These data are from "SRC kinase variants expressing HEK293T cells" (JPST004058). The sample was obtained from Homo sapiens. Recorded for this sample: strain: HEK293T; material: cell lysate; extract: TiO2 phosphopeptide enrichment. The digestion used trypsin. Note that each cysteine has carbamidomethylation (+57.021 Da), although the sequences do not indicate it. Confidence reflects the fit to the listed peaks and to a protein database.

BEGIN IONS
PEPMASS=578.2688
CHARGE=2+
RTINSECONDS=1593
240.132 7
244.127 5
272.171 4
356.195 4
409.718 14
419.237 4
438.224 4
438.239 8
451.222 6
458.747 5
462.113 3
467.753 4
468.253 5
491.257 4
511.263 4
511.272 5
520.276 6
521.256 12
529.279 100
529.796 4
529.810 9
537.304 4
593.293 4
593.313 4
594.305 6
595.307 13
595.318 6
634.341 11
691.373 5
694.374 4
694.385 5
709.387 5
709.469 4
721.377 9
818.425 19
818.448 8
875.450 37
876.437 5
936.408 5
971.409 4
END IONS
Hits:
* S(ph)LGPSLATDKS: 99%
Molecular formula: C45H79N12O21P; Calculated monoisotopic mass: 1154.5220 Da; Mass error: +0.9 ppm; Bonds covered: 5 of 10; Source protein: Thioredoxin-related transmembrane protein 1 (TMX1, Q9H3N1); Precursor neutral mass: 1154.523 Da; Order taken from the database: S1-L2, A7-S11
Fragment matches: y5 521.256, y6 634.341, y7 721.377, y8 818.425, y8 2+ 409.718, y9 875.450, y9 2+ 438.224, b3-H3PO4 240.132, b6-H3PO4 537.304, b8-H3PO4 709.387, precursor-H3PO4 2+ 529.279